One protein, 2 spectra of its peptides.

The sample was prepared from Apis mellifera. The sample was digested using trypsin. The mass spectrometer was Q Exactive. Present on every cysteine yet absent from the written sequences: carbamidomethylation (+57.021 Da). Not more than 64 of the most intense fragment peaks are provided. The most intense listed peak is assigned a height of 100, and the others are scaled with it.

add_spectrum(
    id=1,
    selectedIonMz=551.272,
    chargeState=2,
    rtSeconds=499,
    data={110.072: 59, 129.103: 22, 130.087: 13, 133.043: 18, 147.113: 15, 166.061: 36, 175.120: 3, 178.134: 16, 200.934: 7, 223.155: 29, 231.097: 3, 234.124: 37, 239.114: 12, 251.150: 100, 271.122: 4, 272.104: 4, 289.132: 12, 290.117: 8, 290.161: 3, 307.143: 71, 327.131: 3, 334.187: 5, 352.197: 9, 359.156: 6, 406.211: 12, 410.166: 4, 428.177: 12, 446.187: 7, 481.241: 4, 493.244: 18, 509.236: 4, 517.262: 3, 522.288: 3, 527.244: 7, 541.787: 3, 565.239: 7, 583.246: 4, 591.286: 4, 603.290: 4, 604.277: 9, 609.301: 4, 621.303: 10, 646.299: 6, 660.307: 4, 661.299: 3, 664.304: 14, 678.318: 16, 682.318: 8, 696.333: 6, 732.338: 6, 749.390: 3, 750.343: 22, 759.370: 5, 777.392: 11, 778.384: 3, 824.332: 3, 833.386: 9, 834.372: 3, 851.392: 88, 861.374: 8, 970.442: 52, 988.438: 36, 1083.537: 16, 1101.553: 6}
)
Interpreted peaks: y(1) +K 147.113; y(2) +C 307.143; y(3) +V 406.211; y(4) +S 493.244; y(5) +Q 621.303; y(6) +E 750.343; y(7) +T 851.392; b(2) +LH 251.150; b(3) +T 352.197; b(4) +E 481.241; b(5) +Q 609.301; b(6) +S 696.333; y(1)-H2O 129.103; y(1)-NH3 130.087; y(2)-H2O 289.132; y(2)-NH3 290.117; y(5)-H2O 603.290; y(5)-NH3 604.277; y(6)-H2O 732.338; y(7)-H2O 833.386; y(7)-NH3 834.372; y(8)-H2O 970.442; b(3)-H2O 334.187; b(5)-H2O 591.286; b(6)-H2O 678.318; b(7)-H2O 777.392; a(2) 223.155; int TE 231.097; int HT 239.114; int TEQ 359.156; int TEQS 446.187; imm(H) 110.072; imm(C(cam)) 133.043
Candidate: LHTEQSVCK [0.99]

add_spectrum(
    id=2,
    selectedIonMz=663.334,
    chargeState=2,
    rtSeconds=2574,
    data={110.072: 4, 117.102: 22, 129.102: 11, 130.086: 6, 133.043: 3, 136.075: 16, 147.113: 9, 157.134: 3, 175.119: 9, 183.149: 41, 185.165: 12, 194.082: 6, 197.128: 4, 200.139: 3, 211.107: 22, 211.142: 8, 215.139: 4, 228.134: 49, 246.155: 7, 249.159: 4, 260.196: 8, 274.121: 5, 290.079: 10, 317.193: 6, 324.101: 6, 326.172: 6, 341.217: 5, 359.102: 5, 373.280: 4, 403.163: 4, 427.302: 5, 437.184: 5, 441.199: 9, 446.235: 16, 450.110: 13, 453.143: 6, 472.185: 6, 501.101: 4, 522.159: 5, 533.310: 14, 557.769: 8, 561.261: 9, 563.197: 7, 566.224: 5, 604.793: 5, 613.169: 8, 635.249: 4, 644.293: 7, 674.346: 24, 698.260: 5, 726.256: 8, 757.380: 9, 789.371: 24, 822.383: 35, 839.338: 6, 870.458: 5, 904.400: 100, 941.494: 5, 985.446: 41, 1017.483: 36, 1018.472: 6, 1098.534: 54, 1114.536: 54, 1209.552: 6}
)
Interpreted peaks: y(1) +K 147.113; y(2) +L 260.196; y(3) +I 373.280; y(4) +C 533.310; y(6) +CE 822.383; y(7) +Y 985.446; y(8) +L 1098.534; b(2) +VQ 228.134; b(3) +L 341.217; y(1)-H2O 129.102; y(1)-NH3 130.086; y(9)-NH3 1209.552; y(9)-H2O(2+) 604.793; b(2)-NH3 211.107; a(2) 200.139; int ECI 403.163; int LYC 437.184; int CEC 450.110; int YCE 453.143; int CECI 563.197; int LYCE 566.224; int YCEC 613.169; imm(C(cam)) 133.043; imm(Y) 136.075
Candidate: VQLYCECILK [0.99]
Probable co-eluting peptide: IVPIDDLDEAAR [z=2] - y(1) 175.119; y(2) 246.155; y(3) 317.193; y(4) 446.235; y(5) 561.261; y(6) 674.346; y(7) 789.371; y(8) 904.400; y(9) 1017.483; y(10) 1114.536

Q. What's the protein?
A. Odorant binding protein 14 precursor (Obp14, A0A8U0WQC3).

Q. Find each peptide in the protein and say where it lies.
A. LHTEQSVCK (26-34), VQLYCECILK (59-68).

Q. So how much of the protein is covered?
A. Together they cover 19 out of 135 residues (14%).